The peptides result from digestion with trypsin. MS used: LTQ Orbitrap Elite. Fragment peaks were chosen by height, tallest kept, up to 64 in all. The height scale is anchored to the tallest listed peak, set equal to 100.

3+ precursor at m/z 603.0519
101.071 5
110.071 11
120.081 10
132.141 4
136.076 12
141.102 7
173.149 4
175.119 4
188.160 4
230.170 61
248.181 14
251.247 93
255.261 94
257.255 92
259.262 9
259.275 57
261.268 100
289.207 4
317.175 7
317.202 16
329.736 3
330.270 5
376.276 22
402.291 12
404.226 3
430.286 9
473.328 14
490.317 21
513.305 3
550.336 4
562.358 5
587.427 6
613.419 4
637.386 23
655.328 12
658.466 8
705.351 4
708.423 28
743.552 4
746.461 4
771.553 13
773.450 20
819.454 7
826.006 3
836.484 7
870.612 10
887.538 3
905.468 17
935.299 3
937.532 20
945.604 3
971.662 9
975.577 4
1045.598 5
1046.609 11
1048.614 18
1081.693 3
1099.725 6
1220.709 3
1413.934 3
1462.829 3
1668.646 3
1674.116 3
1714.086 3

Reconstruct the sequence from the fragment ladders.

The precursor's neutral mass is 1806.134 Da, given m/z 603.0519 and charge 3+.

y ions, from the C-terminus, starting at water plus a proton (19.018):
y1 376.276: +357.258 = K(+229.16)
y2 490.317: +114.041 = N
y3 637.386: +147.069 = F
y4 708.423: +71.037 = A
y5 836.484: +128.061 = Q
y6 937.532: +101.048 = T
y ion 1220.709: +283.177 = a stretch that the mass alone does not identify
Remainder from the last y ion to MH+: 586.43 = K(+229.16) with the terminal +229.16

Reading the b ions from the N-terminus, with a proton (1.007) as the start:
b1 587.427: +586.420 = K(+229.16) with the terminal +229.16
b2 658.466: +71.039 = A
b3 771.553: +113.087 = L/I
b4 870.612: +99.059 = V
b5 971.662: +101.050 = T
b6 1099.725: +128.063 = Q

The spectrum matches [TMT6plex]-K[TMT6plex]ALVTQAFNK[TMT6plex], whose calculated mass is 1806.134 Da. The mass differences alone cannot distinguish L from I.

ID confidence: 99%
Peaks accounted for: 101.07 = imm(Q), 120.08 = imm(F), 230.17 = whole tag, 329.74 = b2++, 376.28 = y1, 490.32 = y2, 587.43 = b1, 637.39 = y3, 658.47 = b2, 708.42 = y4, 743.55 = a3, 771.55 = b3, 819.45 = y5-NH3, 836.48 = y5, 870.61 = b4, 937.53 = y6, 971.66 = b5, 1099.73 = b6, 1220.71 = y9